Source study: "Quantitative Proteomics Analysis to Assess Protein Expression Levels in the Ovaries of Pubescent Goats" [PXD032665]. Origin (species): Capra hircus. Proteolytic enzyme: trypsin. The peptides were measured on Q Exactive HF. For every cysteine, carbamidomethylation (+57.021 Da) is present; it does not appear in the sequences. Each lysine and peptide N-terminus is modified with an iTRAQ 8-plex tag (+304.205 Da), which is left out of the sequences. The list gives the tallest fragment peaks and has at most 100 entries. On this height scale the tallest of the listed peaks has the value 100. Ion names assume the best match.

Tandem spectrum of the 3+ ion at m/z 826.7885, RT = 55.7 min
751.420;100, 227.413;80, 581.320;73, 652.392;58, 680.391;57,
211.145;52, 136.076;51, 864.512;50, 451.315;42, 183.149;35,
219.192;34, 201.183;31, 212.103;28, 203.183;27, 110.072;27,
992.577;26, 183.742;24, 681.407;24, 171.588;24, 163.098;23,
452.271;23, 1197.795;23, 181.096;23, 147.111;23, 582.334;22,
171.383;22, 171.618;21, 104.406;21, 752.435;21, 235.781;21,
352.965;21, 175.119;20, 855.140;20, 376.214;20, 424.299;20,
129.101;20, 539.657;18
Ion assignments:
y1 451.32
y3 652.39
b2 581.32
b3 680.39
b4 751.42
b5 864.51
b6 992.58
imm Y 136.08
Best hit: FEVALQTPLYCSLNSK (good)
Modified residues: only the fixed ones
Calculated monoisotopic mass: 2477.3450 Da
Mass error: -0.5 ppm
Share of listed intensity explained: 37%
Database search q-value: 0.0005
Protein: CD109 antigen (CD109, A0A452FLW9)
Measured neutral mass: 2477.344 Da
Order not shown by the fragments: F1-E2, T7-L13, N14-S15